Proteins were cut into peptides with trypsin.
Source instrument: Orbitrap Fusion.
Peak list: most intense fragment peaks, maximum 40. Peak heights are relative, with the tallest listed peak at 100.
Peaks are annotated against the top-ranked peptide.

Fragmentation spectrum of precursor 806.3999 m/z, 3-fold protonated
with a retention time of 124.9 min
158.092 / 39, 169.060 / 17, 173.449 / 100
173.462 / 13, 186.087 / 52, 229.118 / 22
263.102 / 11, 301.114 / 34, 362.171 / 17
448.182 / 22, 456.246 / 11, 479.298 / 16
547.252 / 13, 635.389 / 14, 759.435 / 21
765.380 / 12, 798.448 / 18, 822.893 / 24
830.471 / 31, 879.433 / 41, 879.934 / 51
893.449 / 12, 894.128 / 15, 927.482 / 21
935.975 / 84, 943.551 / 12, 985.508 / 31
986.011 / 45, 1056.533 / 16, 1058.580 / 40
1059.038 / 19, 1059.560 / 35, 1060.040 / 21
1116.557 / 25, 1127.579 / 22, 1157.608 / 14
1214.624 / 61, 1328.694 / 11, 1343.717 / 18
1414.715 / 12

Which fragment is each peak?
  158.092 a(2)
  169.060 b(2)-NH3
  186.087 b(2)
  229.118 internal-LD
  263.102 internal-DF
  301.114 b(3)
  362.171 internal-DFV
  448.182 b(4)
  479.298 y(4)
  547.252 b(5)
  635.389 y(6)
  765.380 y(14)(2+)
  798.448 y(7)
  822.893 y(15)(2+)
  879.433 y(16)(2+)
  879.934 y(16)(2+)+i
  927.482 y(8)
  935.975 y(17)(2+)
  985.508 y(18)(2+)
  986.011 y(18)(2+)+i
  1056.533 y(9)
  1059.038 y(19)(2+)
  1116.557 y(20)(2+)
  1127.579 y(10)
  1414.715 y(13)

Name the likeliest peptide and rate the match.
NADFVILDDSLSAEEYGVGFKK
Estimated confidence: 99%

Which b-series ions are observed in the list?
b2, b3, b4 and b5.

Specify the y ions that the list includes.
y4, y6, y7, y8, y9, y10, y13, y14, y15, y16, y17, y18, y19 and y20.

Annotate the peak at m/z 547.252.
At m/z 547.252 the ion is b(5), which denotes the first 5 residues (NADFV), charge 1+.